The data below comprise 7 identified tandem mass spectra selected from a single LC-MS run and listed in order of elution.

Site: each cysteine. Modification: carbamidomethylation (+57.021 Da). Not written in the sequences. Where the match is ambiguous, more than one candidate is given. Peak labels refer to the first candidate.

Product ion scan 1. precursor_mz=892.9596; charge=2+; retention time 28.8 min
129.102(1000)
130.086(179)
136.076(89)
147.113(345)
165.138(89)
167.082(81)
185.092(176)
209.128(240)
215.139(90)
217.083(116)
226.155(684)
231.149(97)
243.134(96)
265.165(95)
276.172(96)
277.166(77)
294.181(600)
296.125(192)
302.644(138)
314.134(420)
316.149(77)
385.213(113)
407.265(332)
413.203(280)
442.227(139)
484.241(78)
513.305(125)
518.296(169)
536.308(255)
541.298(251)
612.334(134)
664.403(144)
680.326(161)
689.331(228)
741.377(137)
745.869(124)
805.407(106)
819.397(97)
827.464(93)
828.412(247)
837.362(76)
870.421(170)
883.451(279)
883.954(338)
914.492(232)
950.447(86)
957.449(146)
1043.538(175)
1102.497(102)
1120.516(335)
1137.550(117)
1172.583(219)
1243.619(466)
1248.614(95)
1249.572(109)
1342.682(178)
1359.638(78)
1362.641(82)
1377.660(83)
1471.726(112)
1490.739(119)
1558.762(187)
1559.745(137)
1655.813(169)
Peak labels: [(129.10, "y1-H2O"), (130.09, "y1-NH3"), (136.08, "imm. Y"), (147.11, "y1"), (167.08, "internal PS-H2O"), (185.09, "internal PS"), (209.13, "b2-NH3"), (215.14, "internal EL-CO"), (217.08, "internal SE"), (226.16, "b2"), (243.13, "internal EL"), (276.17, "y2-H2O"), (294.18, "y2"), (296.13, "internal PSE-H2O"), (314.13, "internal PSE"), (316.15, "internal SEV"), (407.27, "y3"), (413.20, "internal PSEV"), (442.23, "b4"), (484.24, "internal PSEVA"), (513.31, "a5"), (518.30, "y4-H2O"), (536.31, "y4"), (541.30, "b5"), (612.33, "b6"), (664.40, "y5"), (680.33, "b12-H2O²⁺"), (689.33, "b12²⁺"), (741.38, "b7"), (745.87, "b13²⁺"), (819.40, "b14²⁺"), (827.46, "y6"), (828.41, "y14²⁺"), (870.42, "b8"), (883.45, "parent-H2O²⁺"), (883.95, "parent-NH3²⁺"), (914.49, "y7"), (957.45, "b9"), (1043.54, "y8"), (1102.50, "b10-H2O"), (1120.52, "b10"), (1172.58, "y9"), (1243.62, "y10"), (1248.61, "b11"), (1342.68, "y11"), (1359.64, "b12-H2O"), (1377.66, "b12"), (1471.73, "y12"), (1490.74, "b13"), (1558.76, "y13"), (1655.81, "y14")]
First choice: KPSEVAEESYKELFK isolated at M+1
ID confidence: 99%
Monoisotopic mass: 1782.9040 Da; Residues whose order the peaks leave open: none

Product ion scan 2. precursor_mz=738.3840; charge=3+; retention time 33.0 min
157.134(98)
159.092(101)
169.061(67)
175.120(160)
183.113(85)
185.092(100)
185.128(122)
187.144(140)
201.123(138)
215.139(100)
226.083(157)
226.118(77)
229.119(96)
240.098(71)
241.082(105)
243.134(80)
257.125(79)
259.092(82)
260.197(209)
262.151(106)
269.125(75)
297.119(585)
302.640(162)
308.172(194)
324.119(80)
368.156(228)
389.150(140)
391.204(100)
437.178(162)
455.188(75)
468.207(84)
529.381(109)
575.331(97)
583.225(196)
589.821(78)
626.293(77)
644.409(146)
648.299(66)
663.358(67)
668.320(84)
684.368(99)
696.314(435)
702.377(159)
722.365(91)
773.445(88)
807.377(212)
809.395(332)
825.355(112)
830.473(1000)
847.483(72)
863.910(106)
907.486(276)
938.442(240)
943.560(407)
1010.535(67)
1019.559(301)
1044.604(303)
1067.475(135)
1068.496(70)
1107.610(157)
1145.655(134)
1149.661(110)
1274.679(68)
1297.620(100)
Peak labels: [(187.14, "y3²⁺"), (201.12, "internal DL-CO"), (215.14, "internal TI"), (229.12, "internal DL"), (241.08, "internal EE-H2O"), (243.13, "internal IE"), (259.09, "internal EE"), (260.20, "y2"), (308.17, "b3"), (389.15, "internal CDL"), (468.21, "b4"), (529.38, "y4"), (583.23, "b5"), (626.29, "b11-H2O²⁺"), (644.41, "y5"), (668.32, "a6"), (696.31, "b6"), (702.38, "y12²⁺"), (773.45, "y6"), (809.40, "b7"), (830.47, "y7"), (938.44, "b8"), (943.56, "y8"), (1044.60, "y9"), (1067.48, "b9"), (1145.66, "y10"), (1274.68, "y11")]
First choice: LGHCDLIEETTIGEDRLIK isolated at M+1
ID confidence: 99%
Monoisotopic mass: 2211.1205 Da; Residues whose order the peaks leave open: L1-H3, I18-K19

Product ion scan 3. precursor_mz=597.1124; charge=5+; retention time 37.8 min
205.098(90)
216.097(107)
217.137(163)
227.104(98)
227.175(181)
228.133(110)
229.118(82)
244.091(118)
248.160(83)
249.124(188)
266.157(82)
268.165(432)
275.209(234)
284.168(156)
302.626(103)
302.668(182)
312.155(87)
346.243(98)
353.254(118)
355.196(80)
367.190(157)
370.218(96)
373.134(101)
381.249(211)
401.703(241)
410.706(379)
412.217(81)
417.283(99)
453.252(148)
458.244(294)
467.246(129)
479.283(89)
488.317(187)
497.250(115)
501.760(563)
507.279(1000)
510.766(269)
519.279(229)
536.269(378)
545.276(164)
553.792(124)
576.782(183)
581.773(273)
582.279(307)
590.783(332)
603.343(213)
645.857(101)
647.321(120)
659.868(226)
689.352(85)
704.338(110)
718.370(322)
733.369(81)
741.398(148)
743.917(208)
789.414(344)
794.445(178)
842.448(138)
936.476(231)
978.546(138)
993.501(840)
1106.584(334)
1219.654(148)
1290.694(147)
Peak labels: [(205.10, "internal GF"), (227.10, "internal PE"), (227.18, "internal LL"), (228.13, "internal IN"), (268.17, "internal PVA"), (275.21, "y2"), (302.67, "b5²⁺"), (346.24, "y3"), (355.20, "internal SPVA"), (367.19, "b6²⁺"), (370.22, "b3"), (373.13, "internal ADDA"), (381.25, "internal PVAL"), (401.70, "b7-H2O²⁺"), (410.71, "b7²⁺"), (412.22, "internal INSP"), (417.28, "y4"), (458.24, "b8-H2O²⁺"), (467.25, "b8²⁺"), (479.28, "a4"), (488.32, "y5"), (497.25, "y10²⁺"), (501.76, "b9-H2O²⁺"), (507.28, "b4"), (510.77, "b9²⁺"), (545.28, "y11-NH3²⁺"), (553.79, "y11²⁺"), (581.77, "b10-H2O²⁺"), (582.28, "b10-H2O²⁺ isotope"), (590.78, "b10²⁺"), (603.34, "y6"), (645.86, "y13²⁺"), (647.32, "b11²⁺"), (704.34, "b12²⁺"), (718.37, "y7"), (733.37, "b6"), (743.92, "y15²⁺"), (789.41, "y8"), (936.48, "y9"), (993.50, "y10"), (1106.58, "y11"), (1219.65, "y12"), (1290.69, "y13")]
First choice: RNVHPESISCINSPVALLGFADDAAAKK isolated at M+1
ID confidence: 99%
Monoisotopic mass: 2979.5236 Da; Residues whose order the peaks leave open: R1-V3, P14-V15

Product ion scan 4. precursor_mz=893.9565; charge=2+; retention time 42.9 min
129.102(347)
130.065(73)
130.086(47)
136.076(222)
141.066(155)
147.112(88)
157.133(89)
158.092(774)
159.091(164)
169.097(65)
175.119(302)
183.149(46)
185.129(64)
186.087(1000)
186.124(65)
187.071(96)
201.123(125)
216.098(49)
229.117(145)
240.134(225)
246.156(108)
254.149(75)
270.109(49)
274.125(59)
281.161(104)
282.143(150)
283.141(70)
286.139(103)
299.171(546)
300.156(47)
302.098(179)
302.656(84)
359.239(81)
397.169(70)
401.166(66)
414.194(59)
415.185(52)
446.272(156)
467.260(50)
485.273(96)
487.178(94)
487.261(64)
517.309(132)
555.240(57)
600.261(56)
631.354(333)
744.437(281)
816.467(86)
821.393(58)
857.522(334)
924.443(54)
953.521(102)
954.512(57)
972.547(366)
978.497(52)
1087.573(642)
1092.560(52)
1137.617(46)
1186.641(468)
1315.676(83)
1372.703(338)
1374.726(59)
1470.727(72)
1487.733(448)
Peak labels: [(157.13, "internal AI-CO"), (158.09, "a2"), (175.12, "y1"), (185.13, "internal AI"), (186.09, "b2"), (187.07, "internal GE"), (201.12, "internal SL"), (229.12, "internal ID"), (246.16, "y2"), (281.16, "b3-H2O"), (282.14, "b3-NH3"), (286.14, "internal IDG"), (299.17, "b3"), (300.16, "internal AID"), (302.10, "internal DGE"), (359.24, "y3"), (397.17, "b4-NH3"), (401.17, "internal DGEV"), (414.19, "b4"), (415.19, "internal IDGE"), (446.27, "y4"), (517.31, "y5"), (600.26, "b6"), (631.35, "y6"), (744.44, "y7"), (857.52, "y8"), (972.55, "y9"), (1087.57, "y10"), (1186.64, "y11"), (1315.68, "y12"), (1372.70, "y13"), (1487.73, "y14")]
First choice: NAIDGEVDDLLNASLAR isolated at M+1
ID confidence: 99%
Monoisotopic mass: 1784.8905 Da; Residues whose order the peaks leave open: N1-A2

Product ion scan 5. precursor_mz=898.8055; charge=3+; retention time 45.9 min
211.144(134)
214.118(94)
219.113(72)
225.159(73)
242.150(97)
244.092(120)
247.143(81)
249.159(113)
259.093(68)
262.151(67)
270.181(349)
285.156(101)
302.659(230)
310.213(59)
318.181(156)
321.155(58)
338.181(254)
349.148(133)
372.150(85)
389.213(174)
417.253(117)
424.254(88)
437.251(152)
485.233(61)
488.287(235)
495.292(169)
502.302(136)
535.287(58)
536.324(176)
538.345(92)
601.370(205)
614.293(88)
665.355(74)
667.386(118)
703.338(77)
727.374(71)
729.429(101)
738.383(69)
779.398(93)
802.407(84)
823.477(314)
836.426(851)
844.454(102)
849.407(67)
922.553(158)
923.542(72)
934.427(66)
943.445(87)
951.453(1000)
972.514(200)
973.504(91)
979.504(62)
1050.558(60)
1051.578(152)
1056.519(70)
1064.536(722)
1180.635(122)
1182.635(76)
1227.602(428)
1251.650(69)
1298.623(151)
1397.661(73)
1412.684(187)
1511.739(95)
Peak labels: [(211.14, "internal PI"), (214.12, "internal VN"), (219.11, "internal FA"), (242.15, "internal LQ"), (244.09, "internal QD"), (247.14, "internal VF"), (270.18, "b3"), (285.16, "internal VNA"), (310.21, "internal PIV"), (318.18, "internal VFA"), (321.16, "y2-NH3"), (338.18, "y2"), (349.15, "internal NAY"), (372.15, "internal QDQ"), (417.25, "b4"), (424.25, "internal PIVN"), (437.25, "y3"), (485.23, "internal LQDQ"), (488.29, "b5"), (495.29, "internal PIVNA"), (536.32, "y4"), (601.37, "b6"), (665.36, "y5"), (729.43, "b7"), (779.40, "y6"), (836.43, "y7"), (844.45, "b8"), (934.43, "y8-NH3"), (951.45, "y8"), (972.51, "b9"), (1064.54, "y9"), (1227.60, "y10"), (1298.62, "y11"), (1412.68, "y12"), (1511.74, "y13")]
First choice: AVVFALQDQPIVNAYIDGNEVVYR isolated at M+1
ID confidence: 99%
Monoisotopic mass: 2692.3861 Da; Residues whose order the peaks leave open: A1-V3, P10-I11, Y23-R24

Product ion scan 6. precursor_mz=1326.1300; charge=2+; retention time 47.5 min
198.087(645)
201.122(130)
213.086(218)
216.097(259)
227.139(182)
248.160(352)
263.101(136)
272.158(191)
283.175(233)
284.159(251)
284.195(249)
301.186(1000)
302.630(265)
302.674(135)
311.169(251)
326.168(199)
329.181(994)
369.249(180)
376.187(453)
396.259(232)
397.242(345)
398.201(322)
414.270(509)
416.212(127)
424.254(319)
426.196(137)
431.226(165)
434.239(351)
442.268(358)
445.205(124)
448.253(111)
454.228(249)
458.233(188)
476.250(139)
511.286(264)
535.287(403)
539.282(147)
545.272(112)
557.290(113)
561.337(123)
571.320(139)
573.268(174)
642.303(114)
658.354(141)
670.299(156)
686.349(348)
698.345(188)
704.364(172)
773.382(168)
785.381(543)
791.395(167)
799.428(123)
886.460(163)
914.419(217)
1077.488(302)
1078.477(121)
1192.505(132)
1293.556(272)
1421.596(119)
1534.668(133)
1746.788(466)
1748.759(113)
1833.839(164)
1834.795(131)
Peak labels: [(198.09, "b3-H2O"), (201.12, "internal LS"), (213.09, "internal PD"), (216.10, "b3"), (248.16, "y2"), (263.10, "internal FD"), (272.16, "internal TGL"), (284.20, "internal GLI"), (301.19, "a4"), (311.17, "b4-H2O"), (326.17, "internal PDL"), (329.18, "b4"), (376.19, "internal IFD"), (414.27, "a5"), (424.25, "b5-H2O"), (434.24, "y3"), (442.27, "b5"), (454.23, "internal PDLQ"), (535.29, "y4"), (571.32, "b6-H2O"), (670.30, "internal PDLQTD"), (686.35, "b7-H2O"), (698.35, "y5"), (704.36, "b7"), (785.38, "y6"), (799.43, "b8-H2O"), (886.46, "b9-H2O"), (914.42, "y7"), (1077.49, "y8"), (1192.51, "y9"), (1293.56, "y10"), (1421.60, "y11"), (1746.79, "y14"), (1833.84, "y15")]
First choice: GTGLIFDLSPDLQTDYESYTWTK isolated at M+1
ID confidence: 98%
Monoisotopic mass: 2649.2486 Da; Residues whose order the peaks leave open: G1-G3, F6-D7, P10-L12, T22-K23

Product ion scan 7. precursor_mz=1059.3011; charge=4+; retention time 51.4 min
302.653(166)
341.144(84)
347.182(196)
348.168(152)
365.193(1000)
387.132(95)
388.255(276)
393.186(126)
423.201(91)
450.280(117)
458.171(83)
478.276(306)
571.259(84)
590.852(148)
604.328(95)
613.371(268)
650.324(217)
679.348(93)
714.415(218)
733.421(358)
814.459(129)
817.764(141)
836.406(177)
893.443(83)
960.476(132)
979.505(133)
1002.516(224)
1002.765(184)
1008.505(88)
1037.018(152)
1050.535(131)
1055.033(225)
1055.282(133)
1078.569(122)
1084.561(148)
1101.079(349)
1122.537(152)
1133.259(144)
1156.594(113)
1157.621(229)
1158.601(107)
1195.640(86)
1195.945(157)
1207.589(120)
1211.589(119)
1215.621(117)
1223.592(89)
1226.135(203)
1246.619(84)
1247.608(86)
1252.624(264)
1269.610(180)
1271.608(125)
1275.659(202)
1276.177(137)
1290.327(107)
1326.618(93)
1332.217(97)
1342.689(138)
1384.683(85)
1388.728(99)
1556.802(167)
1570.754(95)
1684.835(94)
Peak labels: [(347.18, "b3-H2O"), (348.17, "b3-NH3"), (365.19, "b3"), (388.26, "y3"), (450.28, "a4"), (478.28, "b4"), (590.85, "y10²⁺"), (604.33, "y5"), (650.32, "b6"), (733.42, "y13²⁺"), (814.46, "y7"), (817.76, "y21³⁺"), (836.41, "b7"), (893.44, "b8"), (960.48, "b17²⁺"), (979.51, "y17²⁺"), (1008.51, "b18-NH3²⁺"), (1037.02, "y18²⁺"), (1101.08, "y19²⁺"), (1122.54, "b10"), (1133.26, "y30³⁺"), (1157.62, "y20²⁺"), (1226.14, "y21²⁺"), (1252.62, "y33³⁺"), (1269.61, "b11"), (1275.66, "y22²⁺"), (1290.33, "y34³⁺"), (1326.62, "b12"), (1332.22, "y23²⁺"), (1384.68, "b24²⁺"), (1570.75, "b14")]
First choice: LNHLGDWGTQFGMLIVHLKDTFEDLGDRPLPITDLQK isolated at M+1
ID confidence: 99%
Monoisotopic mass: 4232.1728 Da; Residues whose order the peaks leave open: L1-H3, G5-D6, T9-Q10, M13-L14, T21-D24, L25-D27, R28-L30, P31-I32, T33-D34, L35-K37

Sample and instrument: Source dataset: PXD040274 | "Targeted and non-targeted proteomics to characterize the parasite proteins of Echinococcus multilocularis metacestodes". Taxon: Echinococcus multilocularis. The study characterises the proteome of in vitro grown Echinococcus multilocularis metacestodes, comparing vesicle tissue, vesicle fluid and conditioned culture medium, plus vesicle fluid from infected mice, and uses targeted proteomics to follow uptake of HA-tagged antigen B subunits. Sample details: material: metacestode vesicle tissue; method: nanoLC C18, Q Exactive, data-dependent label-free. The digest was prepared with trypsin. Fragmentation technique: HCD.